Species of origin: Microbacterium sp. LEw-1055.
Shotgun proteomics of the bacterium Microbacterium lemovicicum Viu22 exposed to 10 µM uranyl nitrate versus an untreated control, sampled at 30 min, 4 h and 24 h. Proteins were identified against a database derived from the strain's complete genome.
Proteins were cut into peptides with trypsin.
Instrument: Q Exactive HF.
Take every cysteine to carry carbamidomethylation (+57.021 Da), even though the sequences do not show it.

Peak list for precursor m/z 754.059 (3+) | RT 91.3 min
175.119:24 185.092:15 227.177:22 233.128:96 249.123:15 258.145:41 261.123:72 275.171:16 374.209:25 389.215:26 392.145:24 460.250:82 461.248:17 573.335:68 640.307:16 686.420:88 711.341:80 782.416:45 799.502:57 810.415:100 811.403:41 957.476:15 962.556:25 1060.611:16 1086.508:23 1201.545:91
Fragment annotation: 227.177 (internal IL); 233.128 (internal PY-CO); 258.145 (y2-NH3); 261.123 (internal PY); 275.171 (y2); 374.209 (internal PYI); 389.215 (y3); 392.145 (internal FED); 460.250 (y4); 573.335 (y5); 640.307 (b5); 686.420 (y6); 711.341 (b6); 782.416 (a7); 799.502 (y7); 810.415 (b7); 957.476 (b8); 962.556 (y8); 1086.508 (b9); 1201.545 (b10)
Candidates:
* PERQEAVFEDPYILIANQK	99%
Mods: none; Molecular formula: C102H158N26O32; Theoretical neutral mass: 2259.1535 Da; Bond coverage: 13 of 18; Neutral mass: 2259.155 Da